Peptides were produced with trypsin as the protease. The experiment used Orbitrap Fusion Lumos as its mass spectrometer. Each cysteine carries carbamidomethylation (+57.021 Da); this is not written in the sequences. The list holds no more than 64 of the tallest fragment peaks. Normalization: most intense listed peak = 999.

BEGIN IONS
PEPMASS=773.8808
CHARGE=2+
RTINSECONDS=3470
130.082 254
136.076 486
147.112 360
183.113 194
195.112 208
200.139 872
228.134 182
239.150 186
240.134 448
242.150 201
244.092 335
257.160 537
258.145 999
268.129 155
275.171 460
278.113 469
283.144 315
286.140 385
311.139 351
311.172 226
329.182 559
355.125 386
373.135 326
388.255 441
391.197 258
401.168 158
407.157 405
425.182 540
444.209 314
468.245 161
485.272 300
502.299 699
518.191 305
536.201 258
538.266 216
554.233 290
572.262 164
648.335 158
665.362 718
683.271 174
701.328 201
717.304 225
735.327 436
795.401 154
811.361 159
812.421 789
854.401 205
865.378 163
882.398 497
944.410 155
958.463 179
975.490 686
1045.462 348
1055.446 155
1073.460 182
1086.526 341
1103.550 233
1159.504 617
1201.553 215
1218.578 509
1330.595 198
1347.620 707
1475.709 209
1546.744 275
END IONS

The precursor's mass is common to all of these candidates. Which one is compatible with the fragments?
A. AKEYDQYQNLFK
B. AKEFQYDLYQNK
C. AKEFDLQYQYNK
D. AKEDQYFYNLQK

(D)

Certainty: 99%
Peaks accounted for:
258.145: y2-17
200.139: b2
812.421: y6
665.362: y5
1347.620: y10
502.299: y4
975.490: y7
1159.504: b9
329.182: b3
425.182: int. FYN
257.160: y2-18
1218.578: y9
882.398: b7
136.076: immonium Y
278.113: int. YN
275.171: y2
388.255: y3
735.327: b6
407.157: int. DQY
355.125: int. EDQ-18
147.112: y1
311.139: int. YF
1045.462: b8
1086.526: y8-17
244.092: int. DQ
373.135: int. EDQ
283.144: int. YF-28
444.209: b4
485.272: y4-17
1546.744: parent
391.197: int. YNL
536.201: int. EDQY
1103.550: y8
311.172: b3-18
538.266: int. FYNL
1201.553: y9-17
1475.709: y11
854.401: a7
242.150: int. LQ
1330.595: y10-17
183.113: b2-17
228.134: int. NL
958.463: y7-17
572.262: b5
865.378: b7-17
648.335: y5-17
795.401: y6-17